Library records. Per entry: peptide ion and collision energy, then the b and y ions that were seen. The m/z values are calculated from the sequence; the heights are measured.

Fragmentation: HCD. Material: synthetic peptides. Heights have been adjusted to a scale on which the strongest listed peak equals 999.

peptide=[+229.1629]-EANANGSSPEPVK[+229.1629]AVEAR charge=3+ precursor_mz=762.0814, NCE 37
175.119:421 <y1>
246.156:894 <y2>
359.213:368 <b1>
375.199:105 <y3>
430.250:158 <b2>
451.785:53 <y6++>
474.267:53 <y4>
544.293:368 <b3>
545.304:210 <y5>
549.845:999 <y8++>
615.330:315 <b4>
662.893:473 <y10++>
706.409:158 <y11++>
729.373:210 <b5>
749.925:53 <y12++>
778.436:105 <y13++>
786.394:210 <b6>
835.457:105 <y14++>
870.470:105 <b13++>
870.976:210 <y15++>
873.426:263 <b7>
902.562:105 <y6>
905.989:105 <b14++>
927.997:105 <y16++>
955.523:105 <b15++>
960.458:315 <b8>
963.516:158 <y17++>
1020.044:263 <b16++>
1055.563:210 <b17++>
1057.511:105 <b9>
1098.683:368 <y8>
1186.554:210 <b10>
1227.726:53 <y9>
1324.779:263 <y10>
1411.811:53 <y11>

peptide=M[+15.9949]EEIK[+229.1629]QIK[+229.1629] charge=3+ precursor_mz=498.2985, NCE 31
277.085:280 <b2>
376.276:979 <y1>
406.128:320 <b3>
438.739:190 <b5++>
487.842:999 <y4++>
489.360:300 <y2>
502.768:100 <b6++>
519.212:40 <b4>
544.384:589 <y5++>
559.310:30 <b7++>
608.905:569 <y6++>
617.418:360 <y3>
673.426:170 <y7++>

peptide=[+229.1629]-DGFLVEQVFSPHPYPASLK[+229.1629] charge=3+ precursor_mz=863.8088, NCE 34
345.197:80 <b1>
372.744:200 <y5++>
376.276:300 <y1>
402.219:20 <b2>
454.276:50 <y6++>
489.360:90 <y2>
502.803:110 <y7++>
549.287:90 <b3>
571.332:150 <y8++>
576.392:110 <y3>
619.858:220 <y9++>
647.429:50 <y4>
662.371:210 <b4>
663.374:120 <y10++>
736.909:100 <y11++>
744.482:859 <y5>
761.440:320 <b5>
793.414:480 <b12++>
841.941:70 <b13++>
890.482:200 <b6>
907.545:140 <y6>
914.993:50 <y14++>
923.472:220 <b14++>
964.528:50 <y15++>
1004.598:999 <y7>
1018.541:310 <b7>
1117.609:190 <b8>
1141.657:50 <y8>
1238.709:90 <y9>
1264.677:150 <b9>
1325.741:40 <y10>
1351.710:180 <b10>

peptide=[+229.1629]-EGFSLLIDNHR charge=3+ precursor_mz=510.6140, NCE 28
175.119:70 <y1>
213.614:60 <y3++>
271.128:50 <y4++>
312.178:50 <y2>
327.670:250 <y5++>
359.213:30 <b1>
384.212:190 <y6++>
416.234:40 <b2>
426.221:220 <y3>
440.754:40 <y7++>
484.270:30 <y8++>
541.248:689 <y4>
563.303:130 <b3>
650.335:619 <b4>
654.332:999 <y5>
763.419:919 <b5>
767.416:390 <y6>
876.503:350 <b6>
880.500:30 <y7>
989.587:10 <b7>
1104.614:10 <b8>